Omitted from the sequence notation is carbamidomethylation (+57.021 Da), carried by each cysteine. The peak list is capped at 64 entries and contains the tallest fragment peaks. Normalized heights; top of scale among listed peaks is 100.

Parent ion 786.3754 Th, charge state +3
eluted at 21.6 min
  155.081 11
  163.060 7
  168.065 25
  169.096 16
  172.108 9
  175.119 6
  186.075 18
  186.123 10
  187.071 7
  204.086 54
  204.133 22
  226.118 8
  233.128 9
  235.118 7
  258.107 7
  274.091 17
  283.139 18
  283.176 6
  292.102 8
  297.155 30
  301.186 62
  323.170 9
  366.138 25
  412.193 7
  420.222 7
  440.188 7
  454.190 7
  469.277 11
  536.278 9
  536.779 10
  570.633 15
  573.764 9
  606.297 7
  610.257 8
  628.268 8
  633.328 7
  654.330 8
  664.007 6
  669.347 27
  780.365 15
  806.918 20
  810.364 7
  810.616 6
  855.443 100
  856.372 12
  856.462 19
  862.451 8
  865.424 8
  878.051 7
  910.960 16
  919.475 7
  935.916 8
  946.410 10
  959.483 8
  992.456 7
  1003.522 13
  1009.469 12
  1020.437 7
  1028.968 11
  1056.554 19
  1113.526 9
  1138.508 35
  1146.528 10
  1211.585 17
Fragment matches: y2-H2O at 186.123; y2 at 204.133; int APG at 226.118; y3-H2O at 283.176; y3 at 301.186; int PAPG at 323.170; a5 at 412.193; b5 at 440.188; y5 at 469.277; b12++ at 573.764; y13++ at 606.297; b7-H2O at 610.257; b7 at 628.268; p-H2O+++ at 780.365; y18++ at 865.424; b20-H2O++ at 935.916; b11 at 1009.469; b22++ at 1028.968; b12 at 1146.528; y13 at 1211.585
Rank 1: SGSAHSTPNLGHPEDSGVSAPAPGK, probability 0.90
Mods: none
Calculated monoisotopic mass: 2356.1044 Da
Mass error: +0.0 ppm
Share of listed intensity explained: 27%
Backbone bonds with an ion: 7 of 24
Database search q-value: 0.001
Peptide ends: one end was not made by the enzyme

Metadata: Cleavage enzyme: trypsin. How were the ions fragmented? By HCD.